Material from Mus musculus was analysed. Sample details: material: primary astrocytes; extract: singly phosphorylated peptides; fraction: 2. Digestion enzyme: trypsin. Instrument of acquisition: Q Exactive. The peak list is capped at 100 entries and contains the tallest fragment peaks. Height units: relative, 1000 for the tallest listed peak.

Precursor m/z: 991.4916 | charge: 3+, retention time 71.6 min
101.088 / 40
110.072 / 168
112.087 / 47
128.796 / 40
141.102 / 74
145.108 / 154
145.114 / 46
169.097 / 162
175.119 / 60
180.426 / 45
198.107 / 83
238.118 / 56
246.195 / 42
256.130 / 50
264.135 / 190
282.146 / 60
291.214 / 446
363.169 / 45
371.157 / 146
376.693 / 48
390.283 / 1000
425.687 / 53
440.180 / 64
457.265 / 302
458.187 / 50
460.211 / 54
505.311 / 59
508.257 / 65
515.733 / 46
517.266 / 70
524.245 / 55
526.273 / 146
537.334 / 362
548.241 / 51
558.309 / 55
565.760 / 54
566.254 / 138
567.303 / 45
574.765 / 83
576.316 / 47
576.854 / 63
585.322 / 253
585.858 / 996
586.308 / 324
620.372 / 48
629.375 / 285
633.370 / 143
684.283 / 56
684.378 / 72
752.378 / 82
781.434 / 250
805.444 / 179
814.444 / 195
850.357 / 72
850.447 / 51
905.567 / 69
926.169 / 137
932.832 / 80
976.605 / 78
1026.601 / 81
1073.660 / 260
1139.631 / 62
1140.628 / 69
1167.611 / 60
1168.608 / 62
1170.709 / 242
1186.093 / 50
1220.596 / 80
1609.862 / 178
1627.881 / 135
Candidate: (itraq4)-RSSQPS(ph)PT(ph)TVPASDSPPAK(itraq4)QDVK(itraq4) [45%]; alternatively (itraq4)-RSS(ph)QPS(ph)PTTVPASDSPPAK(itraq4)QDVK(itraq4) [15%]; alternatively (itraq4)-RS(ph)SQPS(ph)PTTVPASDSPPAK(itraq4)QDVK(itraq4) [10%]; alternatively (itraq4)-RSSQPS(ph)PTT(ph)VPASDSPPAK(itraq4)QDVK(itraq4) [5%]
The doubt is over which residue is modified.
What each peak is for the leading candidate: y1+ +K(itraq4) 291.214, y2+ +V 390.283, y3+ +D 505.311, y4+ +Q 633.370, y5+ +K(itraq4) 905.567, y6+ +A 976.605, y7+ +P 1073.660, y7++ 537.334, y8+ +P 1170.709, y8++ 585.858, y9++ +S 629.375, y13+ 1627.881, y13++ 814.444, y8-H2O++ 576.854, y9-H2O++ 620.372, y13-H2O++ 805.444, b3-H2O+ 457.265, b4-H2O+ 585.322, b4-NH3+ 586.308, b6-NH3+ 850.357, b6-NH3++ 425.687, b8-H3PO4++ 524.245, b9-H3PO4++ 574.765, PA-CO internal 141.102, PA internal 169.097, PAS-H2O internal 238.118, PAS internal 256.130, SPP-H2O internal 264.135, SPP internal 282.146, PASD internal 371.157, PASDS internal 458.187, PAK(itraq4)QD internal 684.378, PPAK(itraq4)QD internal 781.434, immonium R-NH3 112.087, intact tag 145.108